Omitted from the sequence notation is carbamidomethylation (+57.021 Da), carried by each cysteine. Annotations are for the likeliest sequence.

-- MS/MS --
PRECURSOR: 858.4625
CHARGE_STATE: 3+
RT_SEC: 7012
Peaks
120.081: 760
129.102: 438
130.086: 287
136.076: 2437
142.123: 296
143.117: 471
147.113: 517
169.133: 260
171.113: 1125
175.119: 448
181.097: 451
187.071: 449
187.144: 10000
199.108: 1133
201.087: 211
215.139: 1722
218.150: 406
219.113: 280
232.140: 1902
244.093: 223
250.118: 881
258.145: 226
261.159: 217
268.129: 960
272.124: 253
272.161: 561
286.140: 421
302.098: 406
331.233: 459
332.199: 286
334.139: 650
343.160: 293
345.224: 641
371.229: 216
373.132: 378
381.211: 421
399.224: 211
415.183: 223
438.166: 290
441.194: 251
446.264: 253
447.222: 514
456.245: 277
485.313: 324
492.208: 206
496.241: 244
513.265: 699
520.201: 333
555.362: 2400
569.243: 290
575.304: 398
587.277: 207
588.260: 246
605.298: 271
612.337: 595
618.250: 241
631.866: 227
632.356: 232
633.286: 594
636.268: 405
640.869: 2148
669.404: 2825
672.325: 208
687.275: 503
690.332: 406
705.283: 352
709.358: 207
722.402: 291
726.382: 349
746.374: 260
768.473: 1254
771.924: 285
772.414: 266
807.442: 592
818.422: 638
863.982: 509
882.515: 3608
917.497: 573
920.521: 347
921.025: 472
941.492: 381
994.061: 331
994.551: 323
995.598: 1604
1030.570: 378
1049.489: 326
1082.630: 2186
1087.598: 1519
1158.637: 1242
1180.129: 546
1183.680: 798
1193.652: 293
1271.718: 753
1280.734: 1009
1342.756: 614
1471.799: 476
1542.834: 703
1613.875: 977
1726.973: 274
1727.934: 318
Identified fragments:
120.081 imm. F
129.102 y1-18
130.086 y1-17
147.113 y1
187.144 a2
215.139 b2
218.150 y2
272.124 internal AAE
272.161 b3
302.098 internal GED
331.233 y3
332.199 internal AFL
334.139 internal DAF
343.160 internal AAEA
415.183 internal IGED
446.264 y4
447.222 internal DAFL
575.304 y5
672.325 y6-18
690.332 y6
771.924 y15(2+)
807.442 y16(2+)
818.422 y7
863.982 y17(2+)
917.497 y8
920.521 y18(2+)
921.025 y18(2+) M+1
994.061 y19(2+)
1030.570 y9
1087.598 y10
1158.637 y11
1180.129 y23(2+)
1271.718 y12
1342.756 y13
1471.799 y14
1542.834 y15
1613.875 y16
1726.973 y17
Best match: TIGEDAFLIAAEALAGLVKDEDLAK (confidence 0.99)
Mods: none
Monoisotopic mass: 2572.3636 Da
Matched intensity: 42%
Cleavages seen: 21 of 24
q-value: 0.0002
Protein match: Malic enzyme (GEV33_010636, A0A8J6HDE1)
Protein positions: 1833-1857
Measured neutral mass: 2572.366 Da
Residues whose order the peaks leave open: T1-I2, E4-A6

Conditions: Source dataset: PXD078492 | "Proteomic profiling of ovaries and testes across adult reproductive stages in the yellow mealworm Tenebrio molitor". The material is from Tenebrio molitor. Gonad proteins digested to peptides; EASY-nLC 1200 with C18 trap and 15 cm analytical column, 120-min gradient, Q Exactive HF, data-dependent acquisition. Conditions of this sample: material: ovary; time: 1 days post-eclosion. For digestion, trypsin was used. Spectra were acquired by HCD fragmentation; the instrument was Q Exactive HF.